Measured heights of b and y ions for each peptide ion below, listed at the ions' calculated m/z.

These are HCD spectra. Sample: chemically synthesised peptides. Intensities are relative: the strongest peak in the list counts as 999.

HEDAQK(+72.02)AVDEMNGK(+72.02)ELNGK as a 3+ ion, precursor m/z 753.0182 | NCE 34
147.11   269 (y1)
204.13   230 (y2)
318.18   437 (y3)
391.18   918 (b6^2)
426.70   321 (b7^2)
431.26   426 (y4)
453.17   213 (b4)
560.30   263 (y5)
581.23   426 (b5)
598.26   999 (b10^2)
781.35   649 (b6)
817.44   489 (y7)
852.38   865 (b7)
931.48   298 (y8)
951.45   305 (b8)
1062.52   271 (y9)
1066.48   290 (b9)
1191.57   314 (y10)
1195.52   291 (b10)
1306.59   168 (y11)

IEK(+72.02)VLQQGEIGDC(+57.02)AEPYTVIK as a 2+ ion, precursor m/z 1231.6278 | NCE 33
147.11   82 (y1)
243.13   99 (b2)
260.20   128 (y2)
359.27   70 (y3)
443.25   999 (b3)
460.31   148 (y4)
542.32   276 (b4)
655.40   66 (b5)
720.43   719 (y6)
783.46   38 (b6)
849.47   62 (y7)
920.51   36 (y8)
1252.59   25 (y11)

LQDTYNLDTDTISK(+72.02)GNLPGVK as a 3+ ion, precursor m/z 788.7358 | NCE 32
147.11   347 (y1)
242.15   229 (b2)
246.18   81 (y2)
303.20   109 (y3)
357.18   150 (b3)
400.26   704 (y4)
442.76   68 (y8^2)
486.28   37 (y9^2)
513.34   19 (y5)
621.29   57 (b5)
627.38   55 (y6)
684.40   999 (y7)
848.41   138 (b7)
872.46   31 (y16^2)
884.52   489 (y8)
963.44   18 (b8)
971.55   544 (y9)
1084.64   74 (y10)
1126.06   46 (y20^2)
1179.52   47 (b10)
1185.68   108 (y11)
1280.56   163 (b11)
1393.65   23 (b12)
1516.79   67 (y14)

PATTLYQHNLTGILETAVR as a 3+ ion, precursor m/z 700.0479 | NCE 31
169.10   462 (b2)
175.12   878 (y1)
270.14   231 (b3)
274.19   97 (y2)
344.70   36 (y6^2)
446.27   267 (y4)
456.73   63 (b8^2)
480.28   100 (y9^2)
513.75   233 (b9^2)
575.31   371 (y5)
620.82   34 (b11^2)
649.33   52 (b12^2)
662.37   204 (y12^2)
688.40   999 (y6)
705.87   61 (b13^2)
801.48   137 (y7)
807.93   117 (y14^2)
858.50   520 (y8)
864.48   65 (y15^2)
877.46   28 (b16^2)
915.00   212 (y16^2)
959.55   328 (y9)
962.51   42 (b18^2)
965.52   564 (y17^2)
1001.04   170 (y18^2)
1026.50   164 (b9)
1072.64   125 (y10)
1186.68   194 (y11)
1240.63   51 (b11)
1323.74   87 (y12)